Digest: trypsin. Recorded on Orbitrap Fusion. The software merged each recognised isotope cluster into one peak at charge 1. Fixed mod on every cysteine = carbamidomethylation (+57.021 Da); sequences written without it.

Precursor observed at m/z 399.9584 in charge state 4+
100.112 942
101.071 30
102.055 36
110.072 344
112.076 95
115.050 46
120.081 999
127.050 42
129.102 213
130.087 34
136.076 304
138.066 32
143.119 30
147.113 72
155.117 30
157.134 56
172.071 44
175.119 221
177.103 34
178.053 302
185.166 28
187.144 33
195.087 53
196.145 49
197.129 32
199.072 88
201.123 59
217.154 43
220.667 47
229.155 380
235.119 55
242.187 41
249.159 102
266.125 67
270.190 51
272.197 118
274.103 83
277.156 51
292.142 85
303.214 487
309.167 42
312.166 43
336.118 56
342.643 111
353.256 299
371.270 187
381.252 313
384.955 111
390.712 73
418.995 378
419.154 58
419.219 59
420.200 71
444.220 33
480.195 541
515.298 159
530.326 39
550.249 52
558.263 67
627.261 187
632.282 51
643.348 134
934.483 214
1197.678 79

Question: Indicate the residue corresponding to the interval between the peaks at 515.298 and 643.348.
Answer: The spacing of 128.050 matches glutamine (Q), whose residue mass is 128.059.

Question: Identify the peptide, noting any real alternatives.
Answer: IYGDTIPGHQPDKR [secure]

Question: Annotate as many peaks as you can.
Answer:
| m/z | ion |
|---|---|
| 175.119 | y1 +R |
| 303.214 | y2 +K |
| 515.298 | y4 +PD |
| 643.348 | y5 +Q |
| 390.712 | y6++ +H |
| 419.219 | y7++ +G |
| 934.483 | y8 +P |
| 312.166 | y8+++ |
| 277.156 | b2 +IY |
| 550.249 | b5 +GDT |
| 249.159 | a2 |
| 274.103 | int(GDT) |
| 292.142 | int(PGH) |
| 336.118 | int(YGD) |
| 420.200 | int(PGHQ) |
| 632.282 | int(PGHQPD) |
| 101.071 | imm. Q |
| 110.072 | imm. H |
| 136.076 | imm. Y |